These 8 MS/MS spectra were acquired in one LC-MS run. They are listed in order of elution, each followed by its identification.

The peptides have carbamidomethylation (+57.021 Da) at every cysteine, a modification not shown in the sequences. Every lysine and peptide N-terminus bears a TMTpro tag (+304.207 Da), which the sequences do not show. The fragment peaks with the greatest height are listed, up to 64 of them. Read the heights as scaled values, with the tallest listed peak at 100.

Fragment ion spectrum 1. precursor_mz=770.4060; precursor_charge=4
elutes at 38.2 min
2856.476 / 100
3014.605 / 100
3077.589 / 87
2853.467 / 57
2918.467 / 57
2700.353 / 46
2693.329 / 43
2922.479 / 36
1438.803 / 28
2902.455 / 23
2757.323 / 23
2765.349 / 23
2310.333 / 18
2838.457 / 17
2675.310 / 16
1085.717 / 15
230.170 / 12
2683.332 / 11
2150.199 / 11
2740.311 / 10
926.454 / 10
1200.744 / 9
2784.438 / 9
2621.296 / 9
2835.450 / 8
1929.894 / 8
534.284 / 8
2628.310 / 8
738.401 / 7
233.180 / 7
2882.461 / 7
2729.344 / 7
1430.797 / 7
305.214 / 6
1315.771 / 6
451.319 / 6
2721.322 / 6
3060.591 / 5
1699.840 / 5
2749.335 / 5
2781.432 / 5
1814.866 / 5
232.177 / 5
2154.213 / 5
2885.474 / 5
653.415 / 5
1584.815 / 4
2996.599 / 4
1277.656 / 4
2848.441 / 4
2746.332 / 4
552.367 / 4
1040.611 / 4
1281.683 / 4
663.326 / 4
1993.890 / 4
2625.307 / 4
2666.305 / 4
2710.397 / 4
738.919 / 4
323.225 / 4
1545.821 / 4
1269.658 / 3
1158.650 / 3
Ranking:
1. NDESGFM[Oxidation]KDDDDKTTK (confidence 90%)
Matched peaks: 451.32 -> y1; 552.37 -> y2; 653.42 -> y3; 1085.72 -> y4; 1200.74 -> y5; 1315.77 -> y6; 1430.80 -> y7; 1545.82 -> y8; 534.28 -> b2; 663.33 -> b3; 1993.89 -> b12; 2628.31 -> b15; 1584.82 -> b9-CH4SO; 1699.84 -> b10-CH4SO; 1814.87 -> b11-CH4SO; 1929.89 -> b12-CH4SO; 305.21 -> intact tag

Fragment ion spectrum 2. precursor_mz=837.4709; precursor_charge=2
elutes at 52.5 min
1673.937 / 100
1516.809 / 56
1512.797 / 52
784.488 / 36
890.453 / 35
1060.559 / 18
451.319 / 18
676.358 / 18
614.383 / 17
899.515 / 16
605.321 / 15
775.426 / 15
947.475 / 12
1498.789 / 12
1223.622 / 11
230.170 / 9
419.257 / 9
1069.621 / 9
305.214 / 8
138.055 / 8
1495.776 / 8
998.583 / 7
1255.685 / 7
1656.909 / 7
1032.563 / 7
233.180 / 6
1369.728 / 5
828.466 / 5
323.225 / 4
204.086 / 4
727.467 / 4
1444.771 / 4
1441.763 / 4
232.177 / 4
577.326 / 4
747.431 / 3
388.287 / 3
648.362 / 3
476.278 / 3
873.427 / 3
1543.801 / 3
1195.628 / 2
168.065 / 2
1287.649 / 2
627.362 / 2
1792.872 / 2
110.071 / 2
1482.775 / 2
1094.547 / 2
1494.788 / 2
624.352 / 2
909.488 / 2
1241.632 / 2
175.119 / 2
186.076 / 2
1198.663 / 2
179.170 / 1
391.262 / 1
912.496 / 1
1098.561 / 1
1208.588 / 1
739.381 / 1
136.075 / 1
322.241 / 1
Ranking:
1. NGEAVDGLYK (confidence 99%)
Matched peaks: 451.32 -> y1; 614.38 -> y2; 727.47 -> y3; 784.49 -> y4; 899.52 -> y5; 998.58 -> y6; 1069.62 -> y7; 1198.66 -> y8; 1255.69 -> y9; 419.26 -> b1; 476.28 -> b2; 605.32 -> b3; 676.36 -> b4; 775.43 -> b5; 890.45 -> b6; 947.48 -> b7; 1060.56 -> b8; 1223.62 -> b9; 873.43 -> b6-NH3; 391.26 -> a1; 577.33 -> a3; 648.36 -> a4; 747.43 -> a5; 1032.56 -> a8; 1195.63 -> a9; 828.47 -> precursor-H2O²⁺; 1673.94 -> precursor; 136.08 -> immonium Y; 305.21 -> intact tag

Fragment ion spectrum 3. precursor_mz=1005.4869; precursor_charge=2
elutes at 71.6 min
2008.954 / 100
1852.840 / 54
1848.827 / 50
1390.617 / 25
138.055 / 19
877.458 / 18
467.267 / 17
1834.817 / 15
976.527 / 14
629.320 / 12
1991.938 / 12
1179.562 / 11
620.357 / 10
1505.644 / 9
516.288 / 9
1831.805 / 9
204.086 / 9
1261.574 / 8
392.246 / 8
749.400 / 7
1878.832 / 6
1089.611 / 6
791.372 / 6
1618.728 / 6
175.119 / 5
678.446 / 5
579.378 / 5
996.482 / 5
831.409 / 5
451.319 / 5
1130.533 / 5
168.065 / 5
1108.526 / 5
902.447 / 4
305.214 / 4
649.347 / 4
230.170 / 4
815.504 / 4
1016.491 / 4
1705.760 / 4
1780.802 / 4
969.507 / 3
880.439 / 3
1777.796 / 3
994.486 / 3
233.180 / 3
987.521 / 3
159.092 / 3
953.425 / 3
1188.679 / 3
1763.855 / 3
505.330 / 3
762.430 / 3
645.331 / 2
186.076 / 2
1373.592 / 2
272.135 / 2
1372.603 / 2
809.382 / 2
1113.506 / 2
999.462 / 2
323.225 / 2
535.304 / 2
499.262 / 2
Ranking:
1. SIDEMNNAWENLNR (confidence 99%)
Matched peaks: 175.12 -> y1; 516.29 -> y4; 645.33 -> y5; 831.41 -> y6; 902.45 -> y7; 1016.49 -> y8; 1130.53 -> y9; 1261.57 -> y10; 1390.62 -> y11; 1505.64 -> y12; 1618.73 -> y13; 392.25 -> b1; 505.33 -> b2; 620.36 -> b3; 749.40 -> b4; 880.44 -> b5; 994.49 -> b6; 1108.53 -> b7; 1179.56 -> b8; 272.14 -> y2-NH3; 499.26 -> y4-NH3; 999.46 -> y8-NH3; 1113.51 -> y9-NH3; 1372.60 -> y11-H2O; 1373.59 -> y11-NH3; 996.48 -> precursor-H2O²⁺; 159.09 -> immonium W; 305.21 -> intact tag

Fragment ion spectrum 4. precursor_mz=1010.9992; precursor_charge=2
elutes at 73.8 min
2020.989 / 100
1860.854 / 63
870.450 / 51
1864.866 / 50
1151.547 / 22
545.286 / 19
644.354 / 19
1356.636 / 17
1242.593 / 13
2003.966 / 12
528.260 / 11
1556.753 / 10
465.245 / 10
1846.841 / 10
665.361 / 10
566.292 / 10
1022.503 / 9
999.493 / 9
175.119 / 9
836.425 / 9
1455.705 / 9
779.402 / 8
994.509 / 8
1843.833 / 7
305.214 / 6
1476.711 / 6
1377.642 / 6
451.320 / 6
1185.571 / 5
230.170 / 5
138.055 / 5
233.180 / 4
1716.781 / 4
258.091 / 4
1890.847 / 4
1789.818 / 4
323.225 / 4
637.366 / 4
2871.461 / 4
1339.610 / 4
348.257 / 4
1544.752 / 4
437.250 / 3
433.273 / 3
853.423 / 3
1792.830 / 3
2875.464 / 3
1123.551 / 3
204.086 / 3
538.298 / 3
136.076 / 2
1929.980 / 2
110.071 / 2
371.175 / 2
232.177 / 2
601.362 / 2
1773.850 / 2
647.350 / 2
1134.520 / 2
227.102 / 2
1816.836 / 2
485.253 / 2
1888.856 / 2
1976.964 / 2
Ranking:
1. CTVNGWEPEVPCLR (confidence 99%)
Matched peaks: 175.12 -> y1; 545.29 -> y4; 644.35 -> y5; 870.45 -> y7; 999.49 -> y8; 1185.57 -> y9; 1242.59 -> y10; 1356.64 -> y11; 1455.71 -> y12; 1556.75 -> y13; 465.25 -> b1; 566.29 -> b2; 665.36 -> b3; 779.40 -> b4; 836.43 -> b5; 1022.50 -> b6; 1151.55 -> b7; 1377.64 -> b9; 1476.71 -> b10; 528.26 -> y4-NH3; 853.42 -> y7-NH3; 1339.61 -> y11-NH3; 647.35 -> b3-H2O; 1134.52 -> b7-NH3; 1716.78 -> b12-NH3; 437.25 -> a1; 538.30 -> a2; 637.37 -> a3; 994.51 -> a6; 1123.55 -> a7; 2020.99 -> precursor; 227.10 -> internal EP; 258.09 -> internal PC; 371.18 -> internal PCL; 305.21 -> intact tag

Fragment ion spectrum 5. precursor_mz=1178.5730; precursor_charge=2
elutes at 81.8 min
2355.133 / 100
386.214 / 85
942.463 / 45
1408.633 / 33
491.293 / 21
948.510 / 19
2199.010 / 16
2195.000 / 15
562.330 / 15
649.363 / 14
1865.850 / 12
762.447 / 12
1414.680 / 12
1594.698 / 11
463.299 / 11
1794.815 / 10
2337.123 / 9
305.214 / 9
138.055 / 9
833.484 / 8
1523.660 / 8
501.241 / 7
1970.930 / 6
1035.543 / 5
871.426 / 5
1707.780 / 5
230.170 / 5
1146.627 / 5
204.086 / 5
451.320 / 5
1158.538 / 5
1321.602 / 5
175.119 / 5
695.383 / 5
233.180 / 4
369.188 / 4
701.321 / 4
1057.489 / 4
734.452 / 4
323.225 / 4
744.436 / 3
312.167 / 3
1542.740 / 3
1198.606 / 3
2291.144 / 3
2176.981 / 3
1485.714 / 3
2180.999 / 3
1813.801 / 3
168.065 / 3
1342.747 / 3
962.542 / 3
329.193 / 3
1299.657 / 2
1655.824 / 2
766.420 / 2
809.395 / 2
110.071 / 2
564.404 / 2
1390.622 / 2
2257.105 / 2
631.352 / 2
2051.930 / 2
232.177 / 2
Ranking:
1. WASLADSYTDAGLAEDGPGR (confidence 99%)
Matched peaks: 175.12 -> y1; 329.19 -> y3; 386.21 -> y4; 501.24 -> y5; 701.32 -> y7; 871.43 -> y9; 942.46 -> y10; 1057.49 -> y11; 1158.54 -> y12; 1321.60 -> y13; 1408.63 -> y14; 1523.66 -> y15; 1594.70 -> y16; 1707.78 -> y17; 1794.82 -> y18; 1865.85 -> y19; 491.29 -> b1; 562.33 -> b2; 649.36 -> b3; 762.45 -> b4; 833.48 -> b5; 948.51 -> b6; 1035.54 -> b7; 1198.61 -> b8; 1299.66 -> b9; 1414.68 -> b10; 1485.71 -> b11; 1542.74 -> b12; 1655.82 -> b13; 1970.93 -> b16; 312.17 -> y3-NH3; 369.19 -> y4-NH3; 1390.62 -> y14-H2O; 631.35 -> b3-H2O; 744.44 -> b4-H2O; 463.30 -> a1; 734.45 -> a4; 305.21 -> intact tag

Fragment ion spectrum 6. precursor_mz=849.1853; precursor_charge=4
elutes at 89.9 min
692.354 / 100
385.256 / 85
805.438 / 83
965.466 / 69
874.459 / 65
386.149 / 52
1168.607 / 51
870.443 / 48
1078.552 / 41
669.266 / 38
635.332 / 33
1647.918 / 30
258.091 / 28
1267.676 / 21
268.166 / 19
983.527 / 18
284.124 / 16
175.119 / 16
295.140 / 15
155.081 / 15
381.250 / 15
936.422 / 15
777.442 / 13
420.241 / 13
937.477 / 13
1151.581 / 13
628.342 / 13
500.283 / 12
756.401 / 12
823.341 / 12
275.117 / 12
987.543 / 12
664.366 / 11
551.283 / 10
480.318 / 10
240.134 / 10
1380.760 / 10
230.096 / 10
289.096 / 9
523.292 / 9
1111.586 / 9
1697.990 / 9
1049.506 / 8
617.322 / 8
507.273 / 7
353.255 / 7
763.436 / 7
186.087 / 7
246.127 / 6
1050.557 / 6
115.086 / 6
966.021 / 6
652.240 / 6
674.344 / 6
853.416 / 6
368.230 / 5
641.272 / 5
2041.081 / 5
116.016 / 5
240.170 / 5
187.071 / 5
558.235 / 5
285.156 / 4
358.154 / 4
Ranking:
1. DSQGLCIPCQPGEPGLLVGQINQQDPLR (confidence 99%)
Matched peaks: 175.12 -> y1; 385.26 -> y3; 500.28 -> y4; 628.34 -> y5; 756.40 -> y6; 870.44 -> y7; 983.53 -> y8; 1111.59 -> y9; 1168.61 -> y10; 1267.68 -> y11; 1380.76 -> y12; 1647.92 -> y15; 966.02 -> y18²⁺; 420.24 -> b1; 507.27 -> b2; 635.33 -> b3; 692.35 -> b4; 805.44 -> b5; 965.47 -> b6; 1078.55 -> b7; 368.23 -> y3-NH3; 853.42 -> y7-NH3; 1151.58 -> y10-NH3; 2041.08 -> y19-H2O; 617.32 -> b3-H2O; 674.34 -> b4-H2O; 777.44 -> a5; 937.48 -> a6; 1050.56 -> a7; 155.08 -> internal PG; 186.09 -> internal QG; 187.07 -> internal GE; 230.10 -> internal PC-CO; 258.09 -> internal PC; 268.17 -> internal PGL; 284.12 -> internal PGE; 285.16 -> internal VGQ; 289.10 -> internal CQ; 381.25 -> internal PGLL; 386.15 -> internal PCQ; 480.32 -> internal PGLLV; 551.28 -> internal PGEPGL; 669.27 -> internal PCQPGE

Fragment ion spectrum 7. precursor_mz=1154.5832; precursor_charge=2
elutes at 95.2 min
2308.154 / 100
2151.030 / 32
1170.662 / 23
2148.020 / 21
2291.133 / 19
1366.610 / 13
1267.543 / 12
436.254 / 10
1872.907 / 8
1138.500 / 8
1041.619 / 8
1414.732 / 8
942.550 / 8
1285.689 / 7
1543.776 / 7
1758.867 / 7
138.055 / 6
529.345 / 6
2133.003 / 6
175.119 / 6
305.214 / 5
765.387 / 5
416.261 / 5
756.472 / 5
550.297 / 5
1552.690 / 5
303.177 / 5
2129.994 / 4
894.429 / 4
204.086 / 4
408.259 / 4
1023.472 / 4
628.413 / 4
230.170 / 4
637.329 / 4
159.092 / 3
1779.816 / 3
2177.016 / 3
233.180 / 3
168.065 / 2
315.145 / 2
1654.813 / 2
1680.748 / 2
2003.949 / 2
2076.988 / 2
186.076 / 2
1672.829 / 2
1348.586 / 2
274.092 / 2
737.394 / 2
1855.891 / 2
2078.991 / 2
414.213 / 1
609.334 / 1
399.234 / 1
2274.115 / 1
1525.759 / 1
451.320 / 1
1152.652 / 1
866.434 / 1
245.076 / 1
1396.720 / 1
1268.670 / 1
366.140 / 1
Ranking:
1. MNSQEEDEVWQVIIGAR (confidence 99%)
Matched peaks: 175.12 -> y1; 303.18 -> y3; 416.26 -> y4; 529.35 -> y5; 628.41 -> y6; 756.47 -> y7; 942.55 -> y8; 1041.62 -> y9; 1170.66 -> y10; 1285.69 -> y11; 1414.73 -> y12; 1543.78 -> y13; 1758.87 -> y15; 1872.91 -> y16; 436.25 -> b1; 550.30 -> b2; 637.33 -> b3; 765.39 -> b4; 894.43 -> b5; 1023.47 -> b6; 1138.50 -> b7; 1267.54 -> b8; 1366.61 -> b9; 1552.69 -> b10; 1680.75 -> b11; 1779.82 -> b12; 399.23 -> y4-NH3; 1152.65 -> y10-H2O; 1268.67 -> y11-NH3; 1396.72 -> y12-H2O; 1525.76 -> y13-H2O; 1654.81 -> y14-NH3; 1855.89 -> y16-NH3; 408.26 -> a1; 609.33 -> a3; 737.39 -> a4; 866.43 -> a5; 2308.15 -> precursor; 245.08 -> internal ED; 315.15 -> internal WQ; 414.21 -> internal VWQ; 159.09 -> immonium W; 305.21 -> intact tag

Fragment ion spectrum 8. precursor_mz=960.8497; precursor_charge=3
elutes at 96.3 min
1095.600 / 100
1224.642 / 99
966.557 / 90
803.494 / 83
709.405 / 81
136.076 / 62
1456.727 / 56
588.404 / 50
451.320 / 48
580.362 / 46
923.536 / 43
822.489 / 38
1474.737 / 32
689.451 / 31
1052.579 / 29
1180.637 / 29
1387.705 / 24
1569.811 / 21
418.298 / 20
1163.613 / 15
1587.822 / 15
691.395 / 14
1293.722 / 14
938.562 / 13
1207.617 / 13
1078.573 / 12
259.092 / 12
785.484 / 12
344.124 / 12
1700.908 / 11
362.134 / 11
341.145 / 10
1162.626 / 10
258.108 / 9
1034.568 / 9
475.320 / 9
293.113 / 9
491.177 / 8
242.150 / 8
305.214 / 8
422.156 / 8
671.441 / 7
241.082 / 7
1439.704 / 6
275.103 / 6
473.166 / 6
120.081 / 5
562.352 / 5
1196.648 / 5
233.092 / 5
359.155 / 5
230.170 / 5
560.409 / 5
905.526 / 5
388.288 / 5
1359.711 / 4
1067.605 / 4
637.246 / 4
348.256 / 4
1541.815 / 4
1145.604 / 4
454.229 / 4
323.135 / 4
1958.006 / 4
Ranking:
1. IGITNYEEYSLIQETIEEK (confidence 99%)
Matched peaks: 451.32 -> y1; 580.36 -> y2; 709.41 -> y3; 822.49 -> y4; 923.54 -> y5; 1052.58 -> y6; 1180.64 -> y7; 1293.72 -> y8; 418.30 -> b1; 475.32 -> b2; 588.40 -> b3; 689.45 -> b4; 803.49 -> b5; 966.56 -> b6; 1095.60 -> b7; 1224.64 -> b8; 1387.71 -> b9; 1474.74 -> b10; 1587.82 -> b11; 1700.91 -> b12; 1958.01 -> b14; 562.35 -> y2-H2O; 691.40 -> y3-H2O; 905.53 -> y5-H2O; 1034.57 -> y6-H2O; 1162.63 -> y7-H2O; 1163.61 -> y7-NH3; 671.44 -> b4-H2O; 785.48 -> b5-H2O; 1078.57 -> b7-NH3; 1207.62 -> b8-NH3; 1456.73 -> b10-H2O; 1569.81 -> b11-H2O; 560.41 -> a3; 938.56 -> a6; 1067.61 -> a7; 1196.65 -> a8; 1359.71 -> a9; 241.08 -> internal EE-H2O; 242.15 -> internal IQ; 258.11 -> internal QE; 259.09 -> internal EE; 275.10 -> internal YE-H2O; 293.11 -> internal YE; 341.15 -> internal QET-H2O; 359.16 -> internal QET; 422.16 -> internal YEE; 136.08 -> immonium Y; 305.21 -> intact tag

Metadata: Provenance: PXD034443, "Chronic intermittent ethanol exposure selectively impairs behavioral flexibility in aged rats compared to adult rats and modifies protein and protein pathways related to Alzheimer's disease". The material is from Rattus norvegicus. Sample conditions: material: hippocampus; time: aged (70 weeks old at start); tmt mix: ethanol gavage and water gavage rats; fraction: 21. Peptides were produced with trypsin as the protease. Spectra from Q Exactive HF.